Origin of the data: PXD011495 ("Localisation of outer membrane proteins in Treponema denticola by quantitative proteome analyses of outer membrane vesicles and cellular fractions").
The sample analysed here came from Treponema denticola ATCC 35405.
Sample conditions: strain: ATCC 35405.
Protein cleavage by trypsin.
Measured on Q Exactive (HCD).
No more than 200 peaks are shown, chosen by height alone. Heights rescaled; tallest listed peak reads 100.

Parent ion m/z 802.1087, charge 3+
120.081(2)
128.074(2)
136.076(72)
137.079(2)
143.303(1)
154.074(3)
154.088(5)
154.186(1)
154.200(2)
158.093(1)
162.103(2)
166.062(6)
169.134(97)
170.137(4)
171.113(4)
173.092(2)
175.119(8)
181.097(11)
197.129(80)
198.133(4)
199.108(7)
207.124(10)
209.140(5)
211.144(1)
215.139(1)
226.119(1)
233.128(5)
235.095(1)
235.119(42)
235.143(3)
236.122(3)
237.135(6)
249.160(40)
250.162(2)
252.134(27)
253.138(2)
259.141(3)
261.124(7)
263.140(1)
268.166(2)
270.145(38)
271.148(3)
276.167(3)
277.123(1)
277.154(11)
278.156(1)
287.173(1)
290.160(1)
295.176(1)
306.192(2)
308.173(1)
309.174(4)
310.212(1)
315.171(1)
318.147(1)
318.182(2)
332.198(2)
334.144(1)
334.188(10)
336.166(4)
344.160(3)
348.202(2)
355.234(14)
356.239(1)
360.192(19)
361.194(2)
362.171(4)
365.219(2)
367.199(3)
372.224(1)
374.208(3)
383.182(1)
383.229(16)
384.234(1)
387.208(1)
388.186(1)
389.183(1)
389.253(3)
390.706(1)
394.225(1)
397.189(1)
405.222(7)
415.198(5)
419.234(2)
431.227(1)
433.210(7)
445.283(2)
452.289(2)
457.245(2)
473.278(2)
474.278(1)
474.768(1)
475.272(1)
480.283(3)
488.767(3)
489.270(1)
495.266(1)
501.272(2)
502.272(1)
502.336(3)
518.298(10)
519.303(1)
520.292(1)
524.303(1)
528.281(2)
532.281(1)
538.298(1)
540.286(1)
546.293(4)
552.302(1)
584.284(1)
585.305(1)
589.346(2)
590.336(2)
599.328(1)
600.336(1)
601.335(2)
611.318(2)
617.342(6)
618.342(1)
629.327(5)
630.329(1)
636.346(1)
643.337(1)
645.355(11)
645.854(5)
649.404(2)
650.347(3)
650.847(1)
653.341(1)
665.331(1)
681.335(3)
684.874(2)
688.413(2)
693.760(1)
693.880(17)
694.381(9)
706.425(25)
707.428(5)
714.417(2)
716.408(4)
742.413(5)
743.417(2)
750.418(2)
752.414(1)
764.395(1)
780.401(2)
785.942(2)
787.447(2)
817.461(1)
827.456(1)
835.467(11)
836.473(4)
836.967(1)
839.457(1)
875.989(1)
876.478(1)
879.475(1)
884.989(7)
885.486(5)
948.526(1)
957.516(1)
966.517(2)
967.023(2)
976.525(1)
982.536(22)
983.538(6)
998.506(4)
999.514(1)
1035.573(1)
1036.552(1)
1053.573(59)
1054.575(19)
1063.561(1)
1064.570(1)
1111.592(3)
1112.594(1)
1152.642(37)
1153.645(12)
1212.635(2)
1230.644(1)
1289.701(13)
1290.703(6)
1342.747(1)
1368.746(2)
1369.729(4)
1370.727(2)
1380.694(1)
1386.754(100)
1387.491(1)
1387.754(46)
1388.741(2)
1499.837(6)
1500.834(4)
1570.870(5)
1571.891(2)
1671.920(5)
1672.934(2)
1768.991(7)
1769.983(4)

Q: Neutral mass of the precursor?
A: That works out to 2403.304 Da: (m/z − 1.00728) × 3.

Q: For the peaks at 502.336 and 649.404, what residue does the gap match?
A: gap=147.068; residue=phenylalanine (F); residue mass=147.068

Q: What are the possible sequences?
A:
  LYPVYPTALPHVAFEGFLITR (0.99)

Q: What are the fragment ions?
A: 120.081 Imm-F, 136.076 Imm-Y, 137.079 Imm-Y isotope, 158.093 y1-17, 169.134 internal-PV-28, 170.137 internal-PV-28 isotope, 171.113 internal-VA, 173.092 internal-TA, 175.119 y1, 181.097 internal-PT-18, 197.129 internal-PV, 198.133 internal-PV isotope, 199.108 internal-PT, 207.124 internal-PH-28, 209.140 internal-HV-28, 211.144 internal-LP, 215.139 internal-IT, 233.128 internal-YP-28, 235.119 internal-PH, 235.143 internal-VY-28, 236.122 internal-PH isotope, 237.135 internal-HV, 249.160 a2, 250.162 a2 isotope, 252.134 internal-PTA-18, 253.138 internal-PTA-18 isotope, 259.141 b2-18, 261.124 internal-YP, 263.140 internal-VY, 270.145 internal-PTA, 271.148 internal-PTA isotope, 276.167 y2, 277.154 b2, 278.156 b2 isotope, 308.173 internal-HVA, 318.182 internal-VAF, 334.188 internal-PHV, 344.160 internal-YPT-18, 348.202 internal-LPH, 360.192 internal-YPV, 361.194 internal-YPV isotope, 362.171 internal-YPT, 372.224 y3-17, 374.208 b3, 383.229 internal-PTAL, 384.234 internal-PTAL isotope, 389.253 y3, 405.222 internal-PHVA, 433.210 internal-YPTA, 445.283 a4, 457.245 internal-PVYP, 473.278 b4, 474.278 b4 isotope, 480.283 internal-PTALP, 502.336 y4, 617.342 internal-PTALPH, 618.342 internal-PTALPH isotope, 629.327 internal-PVYPTA, 630.329 internal-PVYPTA isotope, 636.346 b5, 645.355 y11^2, 645.854 y11^2 isotope, 649.404 y5, 681.335 internal-PHVAFE, 684.874 y12-18^2, 688.413 y6-18, 693.880 y12^2, 694.381 y12^2 isotope, 706.425 y6, 707.428 y6 isotope, 750.418 y13^2, 785.942 y14^2, 817.461 y7-18, 827.456 y15-18^2, 835.467 y7, 836.473 y7 isotope, 875.989 y16-18^2, 876.478 y16-17^2, 884.989 y16^2, 885.486 y16^2 isotope, 957.516 y17-18^2, 966.517 y17^2, 967.023 y17^2 isotope, 982.536 y8, 983.538 y8 isotope, 1035.573 y9-18, 1036.552 y9-17, 1053.573 y9, 1054.575 y9 isotope, 1152.642 y10, 1153.645 y10 isotope, 1289.701 y11, 1290.703 y11 isotope, 1368.746 y12-18, 1369.729 y12-17, 1370.727 y12-17 isotope, 1386.754 y12, 1387.754 y12 isotope, 1499.837 y13, 1500.834 y13 isotope, 1570.870 y14, 1671.920 y15, 1672.934 y15 isotope, 1768.991 y16, 1769.983 y16 isotope

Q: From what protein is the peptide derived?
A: Flagellar filament outer layer protein (flaA, Q73M00), residues 243 to 263.

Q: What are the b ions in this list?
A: b2, b3, b4 and b5.

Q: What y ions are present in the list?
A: y1, y2, y3, y4, y5, y6, y7, y8, y9, y10, y11, y12, y13, y14, y15, y16 and y17.